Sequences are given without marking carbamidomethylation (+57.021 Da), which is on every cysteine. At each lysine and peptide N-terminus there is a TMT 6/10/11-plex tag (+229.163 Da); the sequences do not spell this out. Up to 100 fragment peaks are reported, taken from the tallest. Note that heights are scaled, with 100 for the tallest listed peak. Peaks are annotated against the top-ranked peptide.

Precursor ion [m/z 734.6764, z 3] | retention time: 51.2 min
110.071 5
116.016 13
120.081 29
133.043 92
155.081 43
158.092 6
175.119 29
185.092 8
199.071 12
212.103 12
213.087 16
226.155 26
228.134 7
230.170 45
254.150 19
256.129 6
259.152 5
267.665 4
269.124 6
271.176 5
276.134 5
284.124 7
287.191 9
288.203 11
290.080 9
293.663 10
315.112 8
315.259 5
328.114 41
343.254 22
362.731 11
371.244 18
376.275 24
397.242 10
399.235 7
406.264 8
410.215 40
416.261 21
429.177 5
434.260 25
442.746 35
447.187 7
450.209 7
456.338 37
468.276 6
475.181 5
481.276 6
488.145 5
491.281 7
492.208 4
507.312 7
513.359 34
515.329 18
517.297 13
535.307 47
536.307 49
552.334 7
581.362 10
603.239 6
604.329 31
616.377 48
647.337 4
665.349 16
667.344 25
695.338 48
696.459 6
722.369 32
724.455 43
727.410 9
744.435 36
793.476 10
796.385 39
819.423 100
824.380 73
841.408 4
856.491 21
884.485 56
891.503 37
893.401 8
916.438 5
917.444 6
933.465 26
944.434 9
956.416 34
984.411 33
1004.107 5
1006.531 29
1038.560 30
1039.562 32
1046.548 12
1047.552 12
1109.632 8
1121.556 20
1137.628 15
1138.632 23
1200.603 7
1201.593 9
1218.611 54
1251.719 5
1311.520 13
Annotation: 175.119 -> y1 +R | 288.203 -> y2 +L | 416.261 -> y3 +Q | 515.329 -> y4 +V | 616.377 -> y5 +T | 744.435 -> y6 +Q | 891.503 -> y7 +F | 1006.531 -> y8 +D | 1121.556 -> y9 +D | 1218.611 -> y10 +P | 287.191 -> b1 +G | 434.260 -> b2 +F | 535.307 -> b3 +T | 695.338 -> b4 +C | 824.380 -> b5 +E | 984.411 -> b6 +C | 1311.520 -> b9 +PDD | 158.092 -> y1-NH3 | 271.176 -> y2-NH3 | 399.235 -> y3-NH3 | 727.410 -> y6-NH3 | 1200.603 -> y10-H2O | 1201.593 -> y10-NH3 | 517.297 -> b3-H2O | 406.264 -> a2 | 507.312 -> a3 | 667.344 -> a4 | 796.385 -> a5 | 956.416 -> a6 | 328.114 -> internal PDD | 475.181 -> internal PDDF | 488.145 -> internal CPDD | 492.208 -> internal DFQT | 603.239 -> internal PDDFQ | 120.081 -> immonium F | 133.043 -> immonium C(cam) | 230.170 -> whole tag
Best hit: GFTCECPDDFQTVQLR
Match confidence: very strong
Intensity explained: 47%; Neutral mass: 2201.007 Da

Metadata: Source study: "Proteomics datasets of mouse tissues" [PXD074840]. The specimen is from Mus musculus. The sample: strain: C57BL/6N; sex: male and female mixed in TMT set. For digestion, trypsin was used. Fragmentation by HCD; spectra measured on Orbitrap Exploris 240.